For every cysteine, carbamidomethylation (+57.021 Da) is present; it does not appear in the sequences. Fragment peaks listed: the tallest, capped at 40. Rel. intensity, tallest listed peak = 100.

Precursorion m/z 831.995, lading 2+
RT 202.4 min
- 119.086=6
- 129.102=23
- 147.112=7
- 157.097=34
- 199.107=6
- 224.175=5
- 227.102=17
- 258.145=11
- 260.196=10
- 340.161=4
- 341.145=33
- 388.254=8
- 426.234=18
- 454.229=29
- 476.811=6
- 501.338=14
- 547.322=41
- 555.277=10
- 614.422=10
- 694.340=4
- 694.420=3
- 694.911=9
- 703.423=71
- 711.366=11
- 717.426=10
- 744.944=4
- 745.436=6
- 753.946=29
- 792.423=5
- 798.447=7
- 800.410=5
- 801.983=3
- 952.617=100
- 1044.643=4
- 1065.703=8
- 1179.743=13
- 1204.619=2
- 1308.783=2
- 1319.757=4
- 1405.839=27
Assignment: (+43.01)-ITPENLPQILLQLK
Probability correct: 0.99
Share of listed intensity explained: 80%; Cleavages seen: 11 of 13; From protein: Matrin-3 (MATR3, P43243); Location: 133-146; Organism: Homo sapiens
Marked peaks:
147.112	y1
260.196	y2
388.254	y3
501.338	y4
614.422	y5
952.617	y8
476.811	y8²⁺
1065.703	y9
1179.743	y10
1308.783	y11
1405.839	y12
703.423	y12²⁺
753.946	y13²⁺
157.097	b1
258.145	b2
711.366	b6
694.420	y12-H2O²⁺
694.911	y12-NH3²⁺
744.944	y13-H2O²⁺
745.436	y13-NH3²⁺
694.340	b6-NH3
129.102	a1
199.107	internal TP
227.102	internal PE
341.145	internal PEN
454.229	internal PENL

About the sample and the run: The sample originates from Homo sapiens. Recorded for this sample: material: cells; strain: 143B.TK- and its rho0 derivative (mixed); method: SILAC labelling, Q Exactive; silac mix: rho0 cells versus parental 143B.TK- cells. Proteins were digested with trypsin. Fragmentation: HCD.